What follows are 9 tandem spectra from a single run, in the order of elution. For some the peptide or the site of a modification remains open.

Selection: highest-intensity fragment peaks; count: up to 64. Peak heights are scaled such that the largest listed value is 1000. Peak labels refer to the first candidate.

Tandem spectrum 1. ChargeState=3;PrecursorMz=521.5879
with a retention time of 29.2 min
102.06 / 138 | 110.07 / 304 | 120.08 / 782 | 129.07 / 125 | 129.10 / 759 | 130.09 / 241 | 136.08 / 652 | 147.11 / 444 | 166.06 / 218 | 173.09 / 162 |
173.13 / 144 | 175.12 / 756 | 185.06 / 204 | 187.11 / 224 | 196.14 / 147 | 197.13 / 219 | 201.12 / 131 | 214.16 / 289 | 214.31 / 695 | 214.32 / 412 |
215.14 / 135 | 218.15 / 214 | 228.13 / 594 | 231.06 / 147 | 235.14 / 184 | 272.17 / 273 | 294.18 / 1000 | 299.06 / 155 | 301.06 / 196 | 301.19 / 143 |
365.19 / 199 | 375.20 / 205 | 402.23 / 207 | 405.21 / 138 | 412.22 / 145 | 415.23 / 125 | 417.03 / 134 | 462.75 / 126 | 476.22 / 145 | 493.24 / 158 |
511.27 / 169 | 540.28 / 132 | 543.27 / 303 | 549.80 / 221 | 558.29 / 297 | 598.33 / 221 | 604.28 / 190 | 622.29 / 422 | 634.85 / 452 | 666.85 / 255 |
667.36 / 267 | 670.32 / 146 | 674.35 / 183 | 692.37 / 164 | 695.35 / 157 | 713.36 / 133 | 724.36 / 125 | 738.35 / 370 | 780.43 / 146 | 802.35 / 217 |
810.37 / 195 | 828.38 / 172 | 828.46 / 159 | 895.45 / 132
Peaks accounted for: 147.11 (y1); 218.15 (y2); 365.19 (y3); 493.24 (y4); 622.29 (y5); 666.85 (y12²⁺); 724.36 (y13²⁺); 231.06 (b2); 828.38 (b8); 129.10 (y1-H2O); 130.09 (y1-NH3); 201.12 (y2-NH3); 301.19 (y3-CH4SO); 476.22 (y4-NH3); 558.29 (y5-CH4SO); 604.28 (y5-H2O); 634.85 (y12-CH4SO²⁺); 692.37 (y13-CH4SO²⁺); 810.37 (b8-H2O); 102.06 (imm. E); 667.36 (y12²⁺ M+1)
Peptide call: DN[Deamidated]GIRPSSLEQM[Oxidation]AK (very strong, 99%)
Monoisotopic mass: 1561.7406 Da
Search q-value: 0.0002
Organism: Homo sapiens

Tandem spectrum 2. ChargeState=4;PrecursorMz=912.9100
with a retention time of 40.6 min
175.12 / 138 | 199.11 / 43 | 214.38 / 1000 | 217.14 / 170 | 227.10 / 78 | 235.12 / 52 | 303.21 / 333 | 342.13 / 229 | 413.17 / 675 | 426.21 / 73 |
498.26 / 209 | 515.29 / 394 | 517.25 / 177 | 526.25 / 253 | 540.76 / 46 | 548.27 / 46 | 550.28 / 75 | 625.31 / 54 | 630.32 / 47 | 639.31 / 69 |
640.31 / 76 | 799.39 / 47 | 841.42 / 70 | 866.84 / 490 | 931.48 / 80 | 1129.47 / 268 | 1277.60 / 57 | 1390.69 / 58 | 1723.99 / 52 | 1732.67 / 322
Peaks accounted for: 175.12 (y1); 303.21 (y2); 515.29 (y4); 630.32 (y5); 1732.67 (y15); 866.84 (y15²⁺); 1129.47 (y20²⁺); 550.28 (b5); 931.48 (b9); 1277.60 (b12); 639.31 (b12²⁺); 1390.69 (b13); 217.14 (a2); 199.11 (int(PE-CO)); 227.10 (int(PE)); 235.12 (int(PH)); 342.13 (int(PED)); 413.17 (int(PEDA)); 526.25 (int(PEDAI))
Peptide call: MLPHAPGVQM[Oxidation]QAIPEDAIPEESGDEDEDDPDKR selected as M+1 (strong, 85%)
Monoisotopic mass: 3646.6039 Da
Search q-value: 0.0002
Organism: Homo sapiens

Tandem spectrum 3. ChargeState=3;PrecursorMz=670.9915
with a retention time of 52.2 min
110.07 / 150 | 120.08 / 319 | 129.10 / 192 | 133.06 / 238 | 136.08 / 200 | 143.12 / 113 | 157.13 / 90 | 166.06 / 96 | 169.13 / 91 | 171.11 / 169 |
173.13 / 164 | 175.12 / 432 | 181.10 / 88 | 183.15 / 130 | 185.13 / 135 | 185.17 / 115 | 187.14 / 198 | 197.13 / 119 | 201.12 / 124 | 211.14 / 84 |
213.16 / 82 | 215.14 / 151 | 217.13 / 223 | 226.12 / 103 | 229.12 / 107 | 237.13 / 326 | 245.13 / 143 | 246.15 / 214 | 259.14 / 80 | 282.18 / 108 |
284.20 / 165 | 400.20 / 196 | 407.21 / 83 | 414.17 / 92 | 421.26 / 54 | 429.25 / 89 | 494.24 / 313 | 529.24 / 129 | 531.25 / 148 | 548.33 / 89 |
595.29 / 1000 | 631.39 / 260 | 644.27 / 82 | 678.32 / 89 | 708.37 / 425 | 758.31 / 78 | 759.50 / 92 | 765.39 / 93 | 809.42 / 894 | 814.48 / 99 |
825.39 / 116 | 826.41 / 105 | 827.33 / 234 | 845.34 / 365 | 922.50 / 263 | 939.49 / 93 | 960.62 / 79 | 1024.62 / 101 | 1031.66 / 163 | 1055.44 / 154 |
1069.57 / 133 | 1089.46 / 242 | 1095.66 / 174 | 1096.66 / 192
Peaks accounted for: 175.12 (y1); 407.21 (y3); 494.24 (y4); 595.29 (y5); 708.37 (y6); 809.42 (y7); 922.50 (y8); 1069.57 (y9); 237.13 (b2); 400.20 (b3); 529.24 (b4); 644.27 (b5); 758.31 (b6); 845.34 (b7); 1089.46 (b9); 259.14 (y2-NH3); 827.33 (b7-H2O); 414.17 (b7-H2O²⁺); 187.14 (int(LT-CO)); 197.13 (int(LT-H2O)); 215.14 (int(LT)); 217.13 (int(PF-CO)); 245.13 (int(PF)); 110.07 (imm. H); 120.08 (imm. F); 136.08 (imm. Y)
Peptide call: VHYEN[Deamidated]NSPFLTITSMTR (strong, 90%); VHYENN[Deamidated]SPFLTITSMTR (very weak, 5%)
The site of the modification is ambiguous.
Monoisotopic mass: 2009.9517 Da
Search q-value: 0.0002
Organism: Homo sapiens

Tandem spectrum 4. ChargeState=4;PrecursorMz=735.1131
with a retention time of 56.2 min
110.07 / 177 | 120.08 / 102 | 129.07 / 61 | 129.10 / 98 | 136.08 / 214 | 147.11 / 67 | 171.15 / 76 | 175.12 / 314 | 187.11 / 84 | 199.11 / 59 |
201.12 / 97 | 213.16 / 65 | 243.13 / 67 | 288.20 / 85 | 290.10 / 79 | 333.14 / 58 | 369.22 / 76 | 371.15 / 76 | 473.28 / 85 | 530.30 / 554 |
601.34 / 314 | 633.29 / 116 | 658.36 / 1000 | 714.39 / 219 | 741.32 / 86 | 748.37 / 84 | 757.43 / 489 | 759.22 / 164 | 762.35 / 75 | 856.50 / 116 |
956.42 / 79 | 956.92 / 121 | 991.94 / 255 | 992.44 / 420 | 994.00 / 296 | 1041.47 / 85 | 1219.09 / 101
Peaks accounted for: 175.12 (y1); 288.20 (y2); 473.28 (y5); 530.30 (y6); 601.34 (y7); 658.36 (y8); 757.43 (y9); 856.50 (y10); 994.00 (y20²⁺); 187.11 (b2); 956.42 (b17²⁺); 991.94 (b18²⁺); 1041.47 (b19²⁺); 371.15 (b4-H2O); 129.07 (int(GA)); 201.12 (int(SI)); 290.10 (int(SDS)); 110.07 (imm. H); 120.08 (imm. F); 136.08 (imm. Y); 956.92 (b17²⁺ M+1); 992.44 (b18²⁺ M+1)
Peptide call: VSDSISAQYPVVDHEFDAVVVGAGGAGLR and a sodium ion in place of a proton (+21.982 Da), position not fixed by the fragments (weak, 40%)

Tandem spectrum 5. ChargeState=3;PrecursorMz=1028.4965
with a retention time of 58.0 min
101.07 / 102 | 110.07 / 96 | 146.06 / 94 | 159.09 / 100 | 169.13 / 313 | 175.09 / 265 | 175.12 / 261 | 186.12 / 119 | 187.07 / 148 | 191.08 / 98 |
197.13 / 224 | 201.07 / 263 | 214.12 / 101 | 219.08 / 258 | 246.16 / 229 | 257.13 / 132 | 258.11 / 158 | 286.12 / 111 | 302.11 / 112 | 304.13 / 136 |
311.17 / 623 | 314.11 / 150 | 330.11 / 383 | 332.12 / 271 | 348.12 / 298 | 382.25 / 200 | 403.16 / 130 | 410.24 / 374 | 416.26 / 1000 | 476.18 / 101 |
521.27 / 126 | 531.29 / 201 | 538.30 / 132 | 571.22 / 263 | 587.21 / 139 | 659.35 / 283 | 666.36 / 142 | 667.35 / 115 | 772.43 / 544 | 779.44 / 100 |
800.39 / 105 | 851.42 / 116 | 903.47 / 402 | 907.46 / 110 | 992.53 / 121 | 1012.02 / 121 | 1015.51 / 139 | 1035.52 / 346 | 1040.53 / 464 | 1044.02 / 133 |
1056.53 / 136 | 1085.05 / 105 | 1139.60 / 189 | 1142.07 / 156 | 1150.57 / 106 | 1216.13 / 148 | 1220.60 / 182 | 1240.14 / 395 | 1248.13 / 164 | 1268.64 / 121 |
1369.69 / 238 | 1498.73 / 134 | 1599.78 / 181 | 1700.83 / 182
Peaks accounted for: 175.12 (y1); 246.16 (y2); 416.26 (y4); 531.29 (y5); 659.35 (y6); 772.43 (y7); 903.47 (y8); 1040.53 (y9); 1139.60 (y10); 1268.64 (y11); 1369.69 (y12); 1498.73 (y13); 1599.78 (y14); 800.39 (y14²⁺); 1700.83 (y15); 907.46 (y16²⁺); 1035.52 (y19²⁺); 1085.05 (y20²⁺); 1142.07 (y21²⁺); 1240.14 (y23²⁺); 348.12 (b2); 476.18 (b4); 330.11 (b2-H2O); 587.21 (b5-H2O); 191.08 (a1); 169.13 (int(PV-CO)); 186.12 (int(VN-CO)); 187.07 (int(GE)); 197.13 (int(PV)); 214.12 (int(VN)); 257.13 (int(GAQ)); 258.11 (int(EAG)); 311.17 (int(PVN)); 410.24 (int(PVNV)); 538.30 (int(PVNVGA)); 101.07 (imm. Q); 110.07 (imm. H); 159.09 (imm. W)
Peptide call: W[Dioxidation]EAGEPVNVGAQLTTETEVHMLQDGIAR (strong, 90%)
Monoisotopic mass: 3082.4666 Da
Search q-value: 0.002
Organism: Homo sapiens

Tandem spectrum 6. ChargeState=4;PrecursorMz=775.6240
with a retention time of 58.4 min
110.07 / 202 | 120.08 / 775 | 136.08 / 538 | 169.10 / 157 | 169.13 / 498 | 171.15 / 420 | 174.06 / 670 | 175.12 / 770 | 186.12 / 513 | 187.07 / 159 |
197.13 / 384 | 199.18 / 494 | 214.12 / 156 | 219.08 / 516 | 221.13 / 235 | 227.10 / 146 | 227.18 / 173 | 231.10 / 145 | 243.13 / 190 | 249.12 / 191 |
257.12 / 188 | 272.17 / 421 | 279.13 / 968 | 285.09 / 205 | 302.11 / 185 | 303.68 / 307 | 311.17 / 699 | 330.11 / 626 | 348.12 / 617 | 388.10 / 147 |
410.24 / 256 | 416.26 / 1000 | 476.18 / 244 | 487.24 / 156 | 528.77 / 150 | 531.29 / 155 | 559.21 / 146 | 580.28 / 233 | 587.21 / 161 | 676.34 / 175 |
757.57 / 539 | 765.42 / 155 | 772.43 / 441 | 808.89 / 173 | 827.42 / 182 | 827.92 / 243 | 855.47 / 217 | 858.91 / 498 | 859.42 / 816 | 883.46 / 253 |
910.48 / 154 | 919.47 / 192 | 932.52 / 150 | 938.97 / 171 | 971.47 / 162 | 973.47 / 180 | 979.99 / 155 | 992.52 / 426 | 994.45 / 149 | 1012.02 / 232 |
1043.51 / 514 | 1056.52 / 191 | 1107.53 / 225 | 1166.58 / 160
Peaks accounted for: 175.12 (y1); 416.26 (y4); 531.29 (y5); 772.43 (y7); 919.47 (y8); 1056.52 (y9); 528.77 (y9²⁺); 858.91 (y15²⁺); 1043.51 (y19²⁺); 348.12 (b2); 476.18 (b4); 855.47 (y8-CH4SO); 992.52 (y9-CH4SO); 330.11 (b2-H2O); 587.21 (b5-H2O); 257.12 (int(GAQ)); 311.17 (int(PVN)); 410.24 (int(PVNV)); 110.07 (imm. H); 859.42 (y15²⁺ M+1)
Peptide call: W[Dioxidation]EAGEPVNVGAQLTTETEVHM[Oxidation]LQDGIAR (weak, 40%)

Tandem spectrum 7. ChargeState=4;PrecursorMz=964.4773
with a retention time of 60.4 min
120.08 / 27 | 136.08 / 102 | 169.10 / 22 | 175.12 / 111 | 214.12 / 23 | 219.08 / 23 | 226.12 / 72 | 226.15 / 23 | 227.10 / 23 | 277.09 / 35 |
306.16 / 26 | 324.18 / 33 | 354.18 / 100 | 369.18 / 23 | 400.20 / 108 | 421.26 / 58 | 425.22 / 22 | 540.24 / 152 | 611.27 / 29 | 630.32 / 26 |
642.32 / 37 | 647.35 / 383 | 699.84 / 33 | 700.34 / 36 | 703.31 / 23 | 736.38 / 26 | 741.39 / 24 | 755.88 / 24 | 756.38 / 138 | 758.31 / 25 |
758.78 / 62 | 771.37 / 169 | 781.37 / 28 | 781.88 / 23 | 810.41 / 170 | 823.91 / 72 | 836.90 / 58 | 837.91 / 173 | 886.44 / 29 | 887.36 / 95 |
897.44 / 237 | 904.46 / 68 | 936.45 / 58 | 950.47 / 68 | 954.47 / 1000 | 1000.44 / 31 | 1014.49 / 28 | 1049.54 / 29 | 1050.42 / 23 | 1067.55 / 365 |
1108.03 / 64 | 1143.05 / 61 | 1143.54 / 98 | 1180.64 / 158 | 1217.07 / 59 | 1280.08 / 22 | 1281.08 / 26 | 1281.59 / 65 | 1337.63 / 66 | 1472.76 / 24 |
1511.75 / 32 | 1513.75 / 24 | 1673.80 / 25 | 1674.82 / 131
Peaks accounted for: 175.12 (y1); 421.26 (y3); 647.35 (y5); 324.18 (y5²⁺); 810.41 (y6); 897.44 (y7); 954.47 (y8); 1067.55 (y9); 1180.64 (y10); 400.20 (b3); 642.32 (b5); 771.37 (b6); 699.84 (b11²⁺); 1511.75 (b12); 756.38 (b12²⁺); 1674.82 (b13); 837.91 (b13²⁺); 886.44 (b14²⁺); 950.47 (b15²⁺); 1014.49 (b16²⁺); 700.34 (b17³⁺); 1143.05 (b19²⁺); 1281.08 (b21²⁺); 1337.63 (b22²⁺); 630.32 (y5-NH3); 936.45 (y8-H2O); 1049.54 (y9-H2O); 1513.75 (b26-H2O²⁺); 219.08 (int(AM[Oxidation])); 226.12 (int(PQ)); 226.15 (int(PK)); 227.10 (int(EP)); 277.09 (int(M[Oxidation]E)); 354.18 (int(PQQ)); 425.22 (int(PQQA)); 540.24 (int(PQQAD)); 611.27 (int(PQQADA)); 741.39 (int(PKC[Carbamidomethyl]LEI)); 120.08 (imm. F); 136.08 (imm. Y); 1143.54 (b19²⁺ M+1); 1281.59 (b21²⁺ M+1)
Peptide call: VYHLEEPKC[Carbamidomethyl]LEIYPQQADAM[Oxidation]ELLLGSYPEFVR selected as M+1 (very strong, 99%)
Monoisotopic mass: 3852.8743 Da
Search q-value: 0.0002
Organism: Homo sapiens

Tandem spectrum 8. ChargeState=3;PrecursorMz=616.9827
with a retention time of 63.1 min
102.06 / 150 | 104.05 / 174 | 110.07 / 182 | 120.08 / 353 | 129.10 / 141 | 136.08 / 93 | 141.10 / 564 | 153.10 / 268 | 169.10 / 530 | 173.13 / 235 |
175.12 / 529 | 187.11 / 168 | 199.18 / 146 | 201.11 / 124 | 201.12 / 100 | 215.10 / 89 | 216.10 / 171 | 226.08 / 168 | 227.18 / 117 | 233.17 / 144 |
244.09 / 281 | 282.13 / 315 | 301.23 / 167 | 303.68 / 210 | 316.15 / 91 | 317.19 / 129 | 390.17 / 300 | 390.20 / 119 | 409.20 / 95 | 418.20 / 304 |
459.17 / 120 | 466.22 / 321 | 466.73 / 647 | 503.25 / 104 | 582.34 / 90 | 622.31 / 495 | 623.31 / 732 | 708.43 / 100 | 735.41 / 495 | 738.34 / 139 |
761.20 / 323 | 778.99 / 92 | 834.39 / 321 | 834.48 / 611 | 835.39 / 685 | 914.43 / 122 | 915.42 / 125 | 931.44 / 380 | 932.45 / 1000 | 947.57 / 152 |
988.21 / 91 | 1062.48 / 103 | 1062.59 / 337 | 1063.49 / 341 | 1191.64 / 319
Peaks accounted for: 175.12 (y1); 735.41 (y5); 834.48 (y6); 947.57 (y7); 1062.59 (y8); 1191.64 (y9); 244.09 (b2); 226.08 (b2-H2O); 216.10 (a2); 316.15 (int(TVD)); 459.17 (int(DVED)); 102.06 (imm. E)
Peptide call: NETVDVEDIVTW[Dioxidation]LKR (strong, 85%)
Monoisotopic mass: 1847.9265 Da
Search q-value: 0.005
Organism: Homo sapiens

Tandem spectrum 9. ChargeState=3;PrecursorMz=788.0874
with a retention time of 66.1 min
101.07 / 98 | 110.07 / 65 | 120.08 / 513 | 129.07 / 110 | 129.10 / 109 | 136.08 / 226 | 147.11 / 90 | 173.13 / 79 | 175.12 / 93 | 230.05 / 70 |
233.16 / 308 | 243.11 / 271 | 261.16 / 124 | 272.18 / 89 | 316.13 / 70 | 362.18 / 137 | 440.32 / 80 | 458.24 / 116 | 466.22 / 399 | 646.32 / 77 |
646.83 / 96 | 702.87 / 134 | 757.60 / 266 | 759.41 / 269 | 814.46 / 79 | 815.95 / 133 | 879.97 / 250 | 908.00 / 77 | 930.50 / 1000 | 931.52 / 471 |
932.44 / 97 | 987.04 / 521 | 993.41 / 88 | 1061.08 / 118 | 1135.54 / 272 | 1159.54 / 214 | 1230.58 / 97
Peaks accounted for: 175.12 (y1); 1135.54 (y11); 646.32 (y12²⁺); 702.87 (y13²⁺); 759.41 (y14²⁺); 815.95 (y15²⁺); 879.97 (y16²⁺); 930.50 (y17²⁺); 987.04 (y18²⁺); 129.07 (b2); 243.11 (b3); 101.07 (a2); 233.16 (int(FL-CO)); 261.16 (int(FL)); 120.08 (imm. F); 646.83 (y12²⁺ M+1)
Peptide call: GANFLTQILLRPGAS[Formyl]DLTGSFR (very weak, 35%); GANFLTQILLRPGASDLTGS[Formyl]FR (very weak, 30%); GANFLTQILLRPGASDLT[Formyl]GSFR (very weak, 15%)
The site of the modification is ambiguous.
Organism: Homo sapiens

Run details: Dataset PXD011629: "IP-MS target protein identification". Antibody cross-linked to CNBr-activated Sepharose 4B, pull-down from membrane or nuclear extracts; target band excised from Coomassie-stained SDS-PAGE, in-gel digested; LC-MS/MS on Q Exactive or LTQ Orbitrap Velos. The sample: material: SDS-PAGE gel band of immunoprecipitate; treatment: immunoprecipitation with monoclonal antibody; extract: antibody pull-down, in-gel digest. Digestion protease: trypsin. The peptide ions were fragmented by HCD.